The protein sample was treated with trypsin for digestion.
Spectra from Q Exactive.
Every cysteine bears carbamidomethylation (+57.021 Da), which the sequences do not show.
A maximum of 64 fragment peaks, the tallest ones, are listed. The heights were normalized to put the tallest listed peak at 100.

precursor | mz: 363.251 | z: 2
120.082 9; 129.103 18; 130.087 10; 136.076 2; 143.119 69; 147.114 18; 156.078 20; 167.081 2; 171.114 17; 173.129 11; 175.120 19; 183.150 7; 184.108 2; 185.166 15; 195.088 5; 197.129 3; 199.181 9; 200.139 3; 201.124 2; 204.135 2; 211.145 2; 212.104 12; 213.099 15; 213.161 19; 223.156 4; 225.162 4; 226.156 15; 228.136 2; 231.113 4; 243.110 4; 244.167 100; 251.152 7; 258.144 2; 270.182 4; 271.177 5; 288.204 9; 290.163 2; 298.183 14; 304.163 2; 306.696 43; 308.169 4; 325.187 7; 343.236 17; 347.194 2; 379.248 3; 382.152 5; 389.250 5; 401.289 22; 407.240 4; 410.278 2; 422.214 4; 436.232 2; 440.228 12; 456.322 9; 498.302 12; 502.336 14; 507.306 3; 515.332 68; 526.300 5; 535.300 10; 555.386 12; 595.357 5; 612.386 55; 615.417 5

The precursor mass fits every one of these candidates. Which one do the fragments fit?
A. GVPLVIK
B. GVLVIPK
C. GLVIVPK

C, sequence GLVIVPK.

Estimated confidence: 95%
Explained peaks: 244.167 -> y2, 143.119 -> a2, 129.103 -> y1-H2O, 147.114 -> y1, 171.114 -> b2, 343.236 -> y3, 226.156 -> y2-H2O, 555.386 -> y5, 130.087 -> y1-NH3, 456.322 -> y4, 270.182 -> b3